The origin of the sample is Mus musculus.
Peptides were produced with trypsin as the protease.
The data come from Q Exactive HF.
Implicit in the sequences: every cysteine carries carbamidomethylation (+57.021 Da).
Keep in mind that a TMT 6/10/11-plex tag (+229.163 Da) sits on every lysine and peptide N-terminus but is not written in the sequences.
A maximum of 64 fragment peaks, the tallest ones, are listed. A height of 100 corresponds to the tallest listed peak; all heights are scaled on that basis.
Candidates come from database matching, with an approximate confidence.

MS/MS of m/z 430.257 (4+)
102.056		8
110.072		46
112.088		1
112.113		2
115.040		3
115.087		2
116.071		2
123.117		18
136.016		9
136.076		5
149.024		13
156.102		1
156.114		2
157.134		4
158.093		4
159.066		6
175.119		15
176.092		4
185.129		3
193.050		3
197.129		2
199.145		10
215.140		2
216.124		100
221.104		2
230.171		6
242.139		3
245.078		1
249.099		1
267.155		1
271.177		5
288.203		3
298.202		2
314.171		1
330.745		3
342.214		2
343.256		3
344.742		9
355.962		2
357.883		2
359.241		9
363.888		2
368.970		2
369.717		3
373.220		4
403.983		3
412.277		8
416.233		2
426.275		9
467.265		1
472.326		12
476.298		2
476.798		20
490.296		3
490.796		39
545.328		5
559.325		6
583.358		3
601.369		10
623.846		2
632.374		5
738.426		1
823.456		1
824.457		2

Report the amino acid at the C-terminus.
That is arginine (R).

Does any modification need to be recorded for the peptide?
No, none.

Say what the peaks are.
175.119 y1 +R | 288.203 y2 +L | 359.241 y3 +A | 472.326 y4 +L | 601.369 y5 +E | 738.426 y6 +H | 369.717 y6²⁺ | 344.742 b2²⁺ +TK | 426.275 b3²⁺ +Y | 490.796 b4²⁺ +E | 559.325 b5²⁺ +H | 373.220 b5³⁺ | 623.846 b6²⁺ +E | 416.233 b6³⁺ | 158.093 y1-NH3 | 271.177 y2-NH3 | 342.214 y3-NH3 | 583.358 y5-H2O | 157.134 int LA-CO | 185.129 int LA | 314.171 int ELA | 102.056 imm E | 110.072 imm H | 112.088 imm R-NH3 | 136.076 imm Y | 230.171 tag ion

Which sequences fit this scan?
TKYEHELALR - near certain

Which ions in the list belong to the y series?
y1, y2, y3, y4, y5 and y6.